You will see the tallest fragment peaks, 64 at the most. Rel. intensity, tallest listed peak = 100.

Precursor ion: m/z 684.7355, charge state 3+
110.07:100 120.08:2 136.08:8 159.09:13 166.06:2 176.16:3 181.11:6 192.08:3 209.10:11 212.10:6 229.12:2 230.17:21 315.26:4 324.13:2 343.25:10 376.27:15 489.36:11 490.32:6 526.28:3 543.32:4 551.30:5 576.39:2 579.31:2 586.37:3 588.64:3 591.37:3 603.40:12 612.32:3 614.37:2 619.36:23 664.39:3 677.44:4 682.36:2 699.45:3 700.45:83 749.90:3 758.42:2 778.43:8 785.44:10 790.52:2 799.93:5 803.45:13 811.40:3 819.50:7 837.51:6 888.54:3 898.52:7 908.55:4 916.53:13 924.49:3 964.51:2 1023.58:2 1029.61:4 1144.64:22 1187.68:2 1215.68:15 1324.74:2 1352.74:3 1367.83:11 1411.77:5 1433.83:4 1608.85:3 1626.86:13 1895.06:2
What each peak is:
ion	m/z
y1 +K[+229.1629]	376.27
y2 +L	489.36
y3 +N	603.40
y4 +P	700.45
y5 +H	837.51
y6 +A	908.55
y7 +D	1023.58
y11	1433.83
b1 +[+229.1629]-I	343.25
b2 +F	490.32
b3 +E	619.36
b5 +PS	803.45
b6 +L	916.53
b7 +L	1029.61
b8 +D	1144.64
b9 +A	1215.68
b10 +H	1352.74
y3-NH3	586.37
b5-H2O	785.44
b6-H2O	898.52
a1	315.26
a3	591.37
a6	888.54
a9	1187.68
a10	1324.74
internal AH-CO	181.11
internal AH	209.10
internal PN	212.10
internal LD	229.12
internal DAH	324.13
internal PSLLD	526.28
imm. H	110.07
imm. F	120.08
cleaved tag	230.17
Putative peptide: [+229.1629]-IFEPSLLDAHPNLK[+229.1629] (almost certain)
Theoretical neutral mass: 2051.1821 Da; Matched intensity: 77%; Bonds covered: 12 of 13; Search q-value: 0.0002; Measured neutral mass: 2051.185 Da; Order taken from the database: P4-S5

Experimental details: Source organism: Nematostella vectensis. Experimental condition: material: decellularized mesoglea (extracellular matrix). Peptides were produced with trypsin as the protease. The experiment used Q Exactive as its mass spectrometer.